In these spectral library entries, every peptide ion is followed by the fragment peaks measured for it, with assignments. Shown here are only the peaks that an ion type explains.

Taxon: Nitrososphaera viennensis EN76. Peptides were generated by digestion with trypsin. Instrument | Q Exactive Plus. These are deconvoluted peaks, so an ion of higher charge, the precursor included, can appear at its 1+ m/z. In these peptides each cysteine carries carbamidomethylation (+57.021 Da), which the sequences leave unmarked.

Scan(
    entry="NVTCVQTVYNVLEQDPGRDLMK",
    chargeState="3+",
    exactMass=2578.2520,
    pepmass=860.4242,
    data=[(186.124,740,"a2"),(214.119,336,"b2"),(228.134,46,"internal VQ"),(262.086,179,"internal TC"),(278.114,38,"internal YN"),(278.153,45,"y2"),(297.156,54,"b3-H2O"),(315.167,107,"b3"),(343.142,37,"internal VTC-H2O"),(361.153,69,"internal VTC"),(377.182,63,"internal VYN"),(391.237,45,"y3"),(457.185,47,"b4-H2O"),(489.213,52,"internal TCVQ"),(798.422,37,"y7-H2O"),(816.440,999,"y7"),(1059.526,57,"y9"),(1188.567,145,"y10"),(1301.652,192,"y11"),(1400.716,69,"y12"),(1514.771,105,"y13"),(1677.826,308,"y14"),(1776.901,125,"y15"),(1860.917,83,"y16-NH3"),(1877.942,204,"y16"),(1988.980,165,"y17-NH3"),(2006.003,255,"y17"),(2105.072,243,"y18"),(2265.108,174,"y19"),(2366.151,375,"y20")]
)
How sure: 0.99

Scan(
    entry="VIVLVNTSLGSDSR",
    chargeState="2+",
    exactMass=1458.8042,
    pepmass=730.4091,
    data=[(175.119,136,"y1"),(185.165,603,"a2"),(213.160,999,"b2"),(262.151,336,"y2"),(312.228,771,"b3"),(326.243,81,"internal IVL"),(397.317,54,"a4"),(425.311,216,"b4"),(521.232,142,"y5"),(524.377,35,"b5"),(634.317,91,"y6"),(721.349,176,"y7"),(822.391,143,"y8"),(919.410,68,"y9-NH3"),(936.437,659,"y9"),(1035.506,486,"y10"),(1148.593,362,"y11"),(1247.654,283,"y12")]
)
How sure: 0.99

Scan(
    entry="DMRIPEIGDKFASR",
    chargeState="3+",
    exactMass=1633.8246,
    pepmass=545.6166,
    data=[(120.081,104,"immonium F"),(175.119,157,"y1"),(219.080,73,"a2"),(227.103,62,"internal PE"),(245.126,70,"y2-NH3"),(307.160,61,"b5^2"),(333.188,345,"y3"),(403.176,116,"b3"),(480.256,743,"y4"),(516.257,256,"b4"),(608.351,282,"y5"),(714.360,66,"a6"),(723.382,89,"y6"),(742.356,999,"b6"),(780.398,602,"y7"),(893.485,512,"y8"),(912.467,48,"b8"),(1027.484,206,"b9"),(1634.840,344,"p")]
)
How sure: 0.99

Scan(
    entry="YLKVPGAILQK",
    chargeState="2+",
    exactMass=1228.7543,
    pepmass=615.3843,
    data=[(86.097,132,"immonium L/I"),(101.071,24,"immonium Q"),(129.102,999,"y1-H2O"),(130.086,31,"y1-NH3"),(136.076,408,"immonium Y"),(147.113,69,"y1"),(226.117,21,"internal PGA"),(228.171,52,"internal KV"),(242.150,21,"internal LQ"),(242.185,47,"internal LK"),(249.159,224,"a2"),(257.162,29,"y2-H2O"),(258.145,58,"y2-NH3"),(275.171,44,"y2"),(277.154,77,"b2"),(339.203,64,"internal PGAI"),(388.255,75,"y3"),(405.248,50,"b3"),(452.286,49,"internal PGAIL"),(477.311,20,"y9^2"),(486.304,44,"b4-H2O"),(504.318,373,"b4"),(726.450,866,"y7"),(825.519,153,"y8"),(953.618,117,"y9")]
)
How sure: 0.99

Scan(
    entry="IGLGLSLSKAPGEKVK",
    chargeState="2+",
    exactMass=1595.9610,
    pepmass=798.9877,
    data=[(129.102,63,"y1-H2O"),(143.117,11,"a2"),(147.113,10,"y1"),(171.113,28,"b2"),(228.134,27,"internal GLG"),(246.180,41,"y2"),(313.224,32,"a4"),(341.218,80,"b4"),(374.276,23,"y3"),(412.217,11,"internal PGEK"),(523.325,27,"b6-H2O"),(541.335,12,"b6"),(725.941,14,"b15^2"),(728.433,46,"y7"),(856.529,13,"y8"),(922.573,12,"b10-H2O"),(940.584,53,"b10"),(943.555,60,"y9"),(1056.636,28,"y10"),(1143.675,103,"y11"),(1313.778,138,"y13"),(1426.858,14,"y14"),(1596.972,999,"p")]
)
How sure: 0.99